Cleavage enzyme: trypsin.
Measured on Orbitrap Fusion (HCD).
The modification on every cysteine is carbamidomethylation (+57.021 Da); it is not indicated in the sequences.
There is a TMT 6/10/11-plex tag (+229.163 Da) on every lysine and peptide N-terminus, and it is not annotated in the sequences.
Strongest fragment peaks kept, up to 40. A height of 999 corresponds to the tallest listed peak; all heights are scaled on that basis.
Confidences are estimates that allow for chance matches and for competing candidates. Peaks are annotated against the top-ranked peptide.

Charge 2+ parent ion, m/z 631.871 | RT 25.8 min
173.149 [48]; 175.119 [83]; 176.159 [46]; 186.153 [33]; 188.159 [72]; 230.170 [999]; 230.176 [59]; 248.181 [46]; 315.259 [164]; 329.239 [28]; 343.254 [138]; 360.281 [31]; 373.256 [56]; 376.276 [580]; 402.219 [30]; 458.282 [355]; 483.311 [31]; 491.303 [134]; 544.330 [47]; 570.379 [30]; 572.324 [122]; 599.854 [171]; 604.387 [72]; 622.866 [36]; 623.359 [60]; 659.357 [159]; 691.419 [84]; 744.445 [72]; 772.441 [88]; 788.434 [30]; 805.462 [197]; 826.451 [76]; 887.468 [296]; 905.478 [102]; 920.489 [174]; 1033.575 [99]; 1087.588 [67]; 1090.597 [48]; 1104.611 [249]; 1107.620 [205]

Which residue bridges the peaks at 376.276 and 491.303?
Observed 115.027, residue mass 115.027, matched to aspartate (D).

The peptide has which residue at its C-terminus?
That is lysine (K).

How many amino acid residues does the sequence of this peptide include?
Peptide length = 7 residues.

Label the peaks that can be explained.
376.276 is y1; 491.303 is y2; 604.387 is y3; 691.419 is y4; 805.462 is y5; 920.489 is y6; 343.254 is b1; 458.282 is b2; 572.324 is b3; 659.357 is b4; 772.441 is b5; 887.468 is b6; 788.434 is y5-NH3; 315.259 is a1; 544.330 is a3; 744.445 is a5; 622.866 is prec-H2O++; 623.359 is prec-NH3++; 230.170 is tag ion

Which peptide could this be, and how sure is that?
LDNSIDK 85% or IDNSLDK 10%
Leucine and isoleucine cannot be told apart here.

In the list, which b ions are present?
b1, b2, b3, b4, b5 and b6.

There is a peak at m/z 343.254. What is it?
At m/z 343.254: b1, corresponding to the first residue (L), charge 1+.